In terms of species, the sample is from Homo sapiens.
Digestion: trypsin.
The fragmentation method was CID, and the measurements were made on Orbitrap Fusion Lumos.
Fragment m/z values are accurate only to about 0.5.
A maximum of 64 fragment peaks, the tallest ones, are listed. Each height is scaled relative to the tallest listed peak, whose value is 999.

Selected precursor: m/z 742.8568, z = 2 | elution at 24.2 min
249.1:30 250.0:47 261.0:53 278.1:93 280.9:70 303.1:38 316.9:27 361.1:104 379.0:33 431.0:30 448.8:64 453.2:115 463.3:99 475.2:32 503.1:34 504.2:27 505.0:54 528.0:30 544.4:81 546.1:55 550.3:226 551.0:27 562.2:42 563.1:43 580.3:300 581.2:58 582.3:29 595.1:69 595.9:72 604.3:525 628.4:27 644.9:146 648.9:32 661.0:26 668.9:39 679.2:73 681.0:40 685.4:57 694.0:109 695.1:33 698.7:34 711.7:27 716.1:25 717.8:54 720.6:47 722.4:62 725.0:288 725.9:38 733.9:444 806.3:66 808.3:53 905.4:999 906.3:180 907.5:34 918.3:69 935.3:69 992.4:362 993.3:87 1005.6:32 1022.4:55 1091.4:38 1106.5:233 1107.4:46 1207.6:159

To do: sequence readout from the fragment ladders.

The precursor has m/z 742.8568 and charge 2+, which gives a neutral mass of 1483.699 Da.

y series (read from the C-terminus; start 19.018, water plus a proton):
y2 463.3: +444.3 = a mass that would fit K(+229.16) + S
y3 550.3: +87.0 = S
y4 679.2: +128.9 = E
y5 808.3: +129.1 = E
y6 905.4: +97.1 = P
y7 992.4: +87.0 = S
y8 1106.5: +114.1 = N
y9 1207.6: +101.1 = T
Subtracting the last y ion from MH+: 277.1 = a mass that would fit N + Y

b ladder from the N-terminus, baseline proton = 1.007:
b2 278.1: +277.1 = a mass that would fit N + Y
b3 379.0: +100.9 = T
b5 580.3: +201.3 = a mass that would fit N + S
b7 806.3: +226.0 = a mass that would fit E + P, or L/I + L/I
b8 935.3: +129.0 = E
b9 1022.4: +87.1 = S
Going from the last b ion to the whole peptide (MH+ minus water): 444.3 = a mass that would fit K(+229.16) + S

That gives {277.1}TNSPEES{444.3}; these steps do not settle the rest.

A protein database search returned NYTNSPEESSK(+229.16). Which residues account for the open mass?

277.1 = NY (calculated 277.106)
444.3 = SK(+229.16) (calculated 444.290)
Whole peptide: calculated 1483.699 Da, measured 1483.699.

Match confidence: 99%
Identified fragments:
| m/z | ion |
|---|---|
| 905.4 | y6 |
| 604.3 | y9 2+ |
| 733.9 | prec-H2O 2+ |
| 992.4 | y7 |
| 580.3 | b5 |
| 1106.5 | y8 |
| 550.3 | y3 |
| 906.3 | y6 isotope |
| 1207.6 | y9 |
| 453.2 | y6 2+ |
| 361.1 | b3-H2O |
| 463.3 | y2 |
| 278.1 | b2 |
| 993.3 | y7 isotope |
| 679.2 | y4 |
| 918.3 | b8-NH3 |
| 935.3 | b8 |
| 806.3 | b7 |
| 581.2 | b5 isotope |
| 1022.4 | b9 |
| 261.0 | b2-NH3 |
| 808.3 | y5 |
| 250.0 | a2 |
| 1107.4 | y8 isotope |
| 563.1 | b5-NH3 |
| 562.2 | b5-H2O |
| 1091.4 | b10-H2O |
| 379.0 | b3 |
| 475.2 | b4-H2O |